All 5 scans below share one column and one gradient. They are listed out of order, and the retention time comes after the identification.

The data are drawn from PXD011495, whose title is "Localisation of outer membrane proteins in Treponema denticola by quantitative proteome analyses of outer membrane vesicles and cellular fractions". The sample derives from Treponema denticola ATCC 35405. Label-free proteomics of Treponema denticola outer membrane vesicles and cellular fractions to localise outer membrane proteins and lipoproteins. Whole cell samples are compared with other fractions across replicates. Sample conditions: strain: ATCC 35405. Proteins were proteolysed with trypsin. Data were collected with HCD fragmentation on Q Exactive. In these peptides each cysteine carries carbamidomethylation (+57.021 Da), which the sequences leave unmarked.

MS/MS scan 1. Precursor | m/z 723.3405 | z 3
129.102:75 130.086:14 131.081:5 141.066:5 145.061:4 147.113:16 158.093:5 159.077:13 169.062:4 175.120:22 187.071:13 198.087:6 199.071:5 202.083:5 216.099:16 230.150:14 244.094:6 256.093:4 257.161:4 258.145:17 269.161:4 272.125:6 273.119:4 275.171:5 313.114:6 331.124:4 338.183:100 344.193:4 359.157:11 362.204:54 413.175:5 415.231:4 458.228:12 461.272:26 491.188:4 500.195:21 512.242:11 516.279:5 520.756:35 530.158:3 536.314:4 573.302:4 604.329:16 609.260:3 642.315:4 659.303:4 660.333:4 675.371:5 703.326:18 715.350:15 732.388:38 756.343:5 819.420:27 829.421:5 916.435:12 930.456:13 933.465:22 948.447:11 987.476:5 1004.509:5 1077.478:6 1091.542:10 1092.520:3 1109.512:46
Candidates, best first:
- TKGGTAGSSSGGESANSGAE[Methyl]VSQK (confidence 90%)
What each peak is:
129.102	y1-H2O
130.086	y1-NH3
131.081	internal-GT-CO
141.066	internal-GT-H2O
145.061	internal-GS
147.113	y1
159.077	internal-GT
169.062	internal-GE-H2O
187.071	internal-GE
198.087	internal-SQ-H2O
202.083	internal-NS
216.099	internal-SQ
230.150	b2
244.094	internal-GGE
257.161	y2-H2O
258.145	y2-NH3
269.161	b3-H2O
272.125	internal-GAE[Methyl]
273.119	internal-SAN
275.171	y2
331.124	internal-SGGE
338.183	y6++
344.193	b4
359.157	internal-SGAE[Methyl]
362.204	y3
458.228	y9-H2O++
461.272	y4
516.279	b6
573.302	b7
604.329	y5
642.315	b8-H2O
659.303	y14-NH3++
660.333	b8
675.371	y6
732.388	y7
819.420	y8
916.435	y9-NH3
933.465	y9
948.447	b12
987.476	y10-NH3
1004.509	y10
1077.478	b13
1091.542	y11
tR = 20.8 min

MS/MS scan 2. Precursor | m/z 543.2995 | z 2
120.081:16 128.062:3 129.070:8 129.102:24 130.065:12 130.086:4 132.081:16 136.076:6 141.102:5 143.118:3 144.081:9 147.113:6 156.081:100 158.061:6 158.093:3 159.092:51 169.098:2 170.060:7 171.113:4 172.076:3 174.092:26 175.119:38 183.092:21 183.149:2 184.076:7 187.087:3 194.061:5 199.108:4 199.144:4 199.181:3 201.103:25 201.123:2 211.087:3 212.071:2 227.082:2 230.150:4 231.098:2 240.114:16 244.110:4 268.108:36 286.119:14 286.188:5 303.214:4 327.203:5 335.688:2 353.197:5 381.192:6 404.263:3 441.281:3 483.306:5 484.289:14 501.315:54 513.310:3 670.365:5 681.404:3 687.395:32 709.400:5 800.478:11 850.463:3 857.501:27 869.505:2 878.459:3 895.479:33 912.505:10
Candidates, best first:
- [Acetyl]-WGIWPTKR (confidence 90%)
What each peak is:
143.118	internal-GI-CO
158.093	y1-NH3
159.092	imm W
171.113	internal-GI
175.119	y1
199.108	internal-PT
201.103	a1
230.150	internal-TK
268.108	b2-H2O
286.119	b2
286.188	y2-NH3
303.214	y2
327.203	internal-PTK
335.688	y5-NH3++
381.192	b3-H2O
404.263	y3
483.306	y4-H2O
484.289	y4-NH3
501.315	y4
670.365	y5-NH3
687.395	y5
800.478	y6
857.501	y7
tR = 73.3 min

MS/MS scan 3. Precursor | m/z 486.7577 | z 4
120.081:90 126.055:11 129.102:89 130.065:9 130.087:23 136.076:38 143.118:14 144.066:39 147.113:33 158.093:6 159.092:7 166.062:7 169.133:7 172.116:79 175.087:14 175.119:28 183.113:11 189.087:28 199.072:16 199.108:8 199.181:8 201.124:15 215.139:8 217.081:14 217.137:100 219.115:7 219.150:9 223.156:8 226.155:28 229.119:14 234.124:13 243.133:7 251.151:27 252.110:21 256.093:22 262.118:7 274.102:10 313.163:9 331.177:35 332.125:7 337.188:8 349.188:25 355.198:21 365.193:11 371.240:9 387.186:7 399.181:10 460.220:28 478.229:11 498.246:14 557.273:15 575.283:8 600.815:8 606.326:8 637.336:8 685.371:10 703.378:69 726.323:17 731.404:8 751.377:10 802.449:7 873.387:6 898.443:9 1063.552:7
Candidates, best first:
- MIDTGILHNFVPKEW[Oxidation]K (confidence 90%)
What each peak is:
120.081	imm F
129.102	y1-H2O
130.087	y1-NH3
147.113	y1
159.092	imm W
217.137	a2
256.093	internal-DTG-H2O
274.102	internal-DTG
331.177	y2-H2O
337.188	internal-PKE-H2O
349.188	y2
355.198	internal-PKE
365.193	internal-LHN
387.186	internal-IDTG
399.181	internal-HNF
460.220	y3-H2O
478.229	y3
498.246	b9++
557.273	internal-PKEW[Oxidation]
600.815	y9++
606.326	y4
685.371	y5-H2O
703.378	y5
802.449	y6
1063.552	y8
tR = 70.6 min

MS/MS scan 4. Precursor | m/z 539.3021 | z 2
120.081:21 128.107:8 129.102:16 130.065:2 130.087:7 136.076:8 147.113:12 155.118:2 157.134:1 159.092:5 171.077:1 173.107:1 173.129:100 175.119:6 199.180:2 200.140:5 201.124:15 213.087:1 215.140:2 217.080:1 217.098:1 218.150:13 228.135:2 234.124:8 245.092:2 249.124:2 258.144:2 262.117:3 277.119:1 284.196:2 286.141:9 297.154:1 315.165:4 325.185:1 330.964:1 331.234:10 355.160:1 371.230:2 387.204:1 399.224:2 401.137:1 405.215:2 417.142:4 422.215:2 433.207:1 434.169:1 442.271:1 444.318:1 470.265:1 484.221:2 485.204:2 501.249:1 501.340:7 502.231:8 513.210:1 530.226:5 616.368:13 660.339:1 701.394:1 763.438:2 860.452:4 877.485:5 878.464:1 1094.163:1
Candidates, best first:
- SINFN[Deamidated]GLIAK (confidence 99%)
What each peak is:
120.081	imm F
129.102	y1-H2O
130.087	y1-NH3
147.113	y1
173.129	a2
200.140	y2-H2O
201.124	b2
218.150	y2
228.135	internal-IN
234.124	internal-NF-CO
262.117	internal-NF
284.196	internal-GLI
286.141	internal-N[Deamidated]GL
297.154	b3-H2O
315.165	b3
331.234	y3
399.224	internal-N[Deamidated]GLI
433.207	internal-FN[Deamidated]GL
434.169	internal-NFN[Deamidated]G
444.318	y4
501.340	y5
616.368	y6
763.438	y7
860.452	b8
877.485	y8
tR = 65.4 min

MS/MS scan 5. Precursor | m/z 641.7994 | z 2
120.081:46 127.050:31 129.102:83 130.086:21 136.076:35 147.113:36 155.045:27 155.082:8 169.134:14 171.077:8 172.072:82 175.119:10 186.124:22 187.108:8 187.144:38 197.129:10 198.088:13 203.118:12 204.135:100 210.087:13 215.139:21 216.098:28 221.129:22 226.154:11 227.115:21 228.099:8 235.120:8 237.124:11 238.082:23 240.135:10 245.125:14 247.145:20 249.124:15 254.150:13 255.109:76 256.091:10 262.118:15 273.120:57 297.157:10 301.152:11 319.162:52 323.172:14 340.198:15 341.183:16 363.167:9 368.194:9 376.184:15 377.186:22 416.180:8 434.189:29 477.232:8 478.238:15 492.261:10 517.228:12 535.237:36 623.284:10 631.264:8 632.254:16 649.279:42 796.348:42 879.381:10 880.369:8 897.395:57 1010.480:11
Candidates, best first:
- GNTLTFNTN[Deamidated]DGK (confidence 99%)
What each peak is:
120.081	imm F
129.102	y1-H2O
130.086	y1-NH3
147.113	y1
155.045	b2-NH3
172.072	b2
186.124	y2-H2O
187.108	y2-NH3
187.144	internal-TL-CO
197.129	internal-TL-H2O
198.088	internal-NT-H2O
204.135	y2
215.139	internal-TL
216.098	internal-NT
221.129	internal-TF-CO
245.125	a3
249.124	internal-TF
255.109	b3-H2O
256.091	b3-NH3
262.118	internal-FN
273.120	b3
301.152	y3-H2O
319.162	y3
363.167	internal-TFN
368.194	b4-H2O
416.180	y4-H2O
434.189	y4
517.228	y5-H2O
535.237	y5
631.264	y6-H2O
632.254	y6-NH3
649.279	y6
796.348	y7
879.381	y8-H2O
880.369	y8-NH3
897.395	y8
1010.480	y9
tR = 41.8 min